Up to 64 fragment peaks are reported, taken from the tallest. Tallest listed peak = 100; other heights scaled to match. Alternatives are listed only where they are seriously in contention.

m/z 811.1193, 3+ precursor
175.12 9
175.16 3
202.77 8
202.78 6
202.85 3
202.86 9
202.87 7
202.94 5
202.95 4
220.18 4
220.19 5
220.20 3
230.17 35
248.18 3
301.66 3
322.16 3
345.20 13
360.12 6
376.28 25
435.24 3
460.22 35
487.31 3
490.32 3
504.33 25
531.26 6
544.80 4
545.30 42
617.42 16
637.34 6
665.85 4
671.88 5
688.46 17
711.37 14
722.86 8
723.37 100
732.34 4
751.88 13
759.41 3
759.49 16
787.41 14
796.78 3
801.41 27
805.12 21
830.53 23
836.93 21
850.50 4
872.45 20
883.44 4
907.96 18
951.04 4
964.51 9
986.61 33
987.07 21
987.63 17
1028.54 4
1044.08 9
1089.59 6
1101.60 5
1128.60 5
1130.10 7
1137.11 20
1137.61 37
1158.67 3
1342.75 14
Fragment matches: y1+ 376.28, y2+ 504.33, y3+ 617.42, y4+ 688.46, y5+ 759.49, y6+ 830.53, y8+ 986.61, y10+ 1158.67, y12+ 1342.75, y12++ 671.88, y13++ 850.50, y15++ 951.04, y17++ 1044.08, b1+ 345.20, b2+ 460.22, b3+ 531.26, b5+ 732.34, b6+ 1089.59, b6++ 545.30, b8++ 637.34, b9++ 665.85, b10++ 723.37, b11++ 751.88, b12++ 801.41, b13++ 836.93, b14++ 872.45, b15++ 907.96, b16++ 964.51, b17++ 1028.54, y2-NH3+ 487.31, parent-H2O+++ 805.12, cleaved tag 230.17
Interpretation: [TMT6plex]-DDASNK[TMT6plex]PSGDGVAAALQK[TMT6plex] - almost certain, 99%
Modifications: a TMT 6/10/11-plex tag on the N-terminus, a TMT 6/10/11-plex tag on K6 and a TMT 6/10/11-plex tag on K18; Formula: C95[13C]12H178N25[15N]3O35; Error: +1.5 ppm; Matched intensity: 70%; Cleavages seen: 15 of 17; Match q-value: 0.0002; Observed mass: 2430.336 Da; Order not fixed by the main ion series: S4-N5, P7-S8

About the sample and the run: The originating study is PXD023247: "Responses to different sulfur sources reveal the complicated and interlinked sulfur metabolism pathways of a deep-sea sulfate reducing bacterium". The sample was prepared from Oceanidesulfovibrio marinus. Conditions of this sample: run type: fraction series; strain: CS1; material: cells. The proteins underwent trypsin digestion. Acquisition: HCD on Q Exactive Plus.